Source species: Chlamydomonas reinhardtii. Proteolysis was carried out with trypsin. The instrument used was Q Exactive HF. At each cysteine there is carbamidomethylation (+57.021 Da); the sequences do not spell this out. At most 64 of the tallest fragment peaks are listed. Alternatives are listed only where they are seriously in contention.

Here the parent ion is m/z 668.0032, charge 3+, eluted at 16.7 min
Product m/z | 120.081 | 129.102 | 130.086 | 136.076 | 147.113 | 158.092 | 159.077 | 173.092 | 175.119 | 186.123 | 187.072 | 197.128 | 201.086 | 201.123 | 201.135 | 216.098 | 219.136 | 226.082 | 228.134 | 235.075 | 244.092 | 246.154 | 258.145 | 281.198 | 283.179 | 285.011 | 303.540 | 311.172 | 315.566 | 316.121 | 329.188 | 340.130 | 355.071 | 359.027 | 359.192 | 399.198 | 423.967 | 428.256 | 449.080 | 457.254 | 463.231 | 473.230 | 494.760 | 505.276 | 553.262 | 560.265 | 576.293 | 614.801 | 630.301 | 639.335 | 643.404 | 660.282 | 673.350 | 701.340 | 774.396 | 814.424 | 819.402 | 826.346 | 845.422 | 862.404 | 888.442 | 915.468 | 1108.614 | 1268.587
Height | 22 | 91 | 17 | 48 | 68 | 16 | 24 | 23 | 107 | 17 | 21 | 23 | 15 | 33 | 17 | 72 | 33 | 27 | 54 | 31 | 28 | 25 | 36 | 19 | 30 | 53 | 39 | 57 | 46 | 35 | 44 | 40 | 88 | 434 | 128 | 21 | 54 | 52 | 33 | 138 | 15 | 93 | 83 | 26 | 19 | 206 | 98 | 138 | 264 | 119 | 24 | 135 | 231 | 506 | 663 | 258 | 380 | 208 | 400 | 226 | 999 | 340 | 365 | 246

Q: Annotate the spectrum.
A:
| m/z | ion |
|---|---|
| 147.113 | y1 +K |
| 359.192 | y3 +PD |
| 473.230 | y4 +N |
| 560.265 | y5 +S |
| 673.350 | y6 +L |
| 774.396 | y7 +T |
| 845.422 | y8 +A |
| 630.301 | b5 |
| 701.340 | b6 +A |
| 814.424 | b7 +L |
| 915.468 | b8 +T |
| 614.801 | b11 2+ +NQA |
| 129.102 | y1-H2O |
| 130.086 | y1-NH3 |
| 399.198 | b7-NH3 2+ |
| 173.092 | int. AT |
| 201.123 | int. LS |
| 216.098 | int. TN |
| 228.134 | int. QV |
| 244.092 | int. DQ |

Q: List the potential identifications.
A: MRDQVALTNQATLSNPDK [near certain, 99%]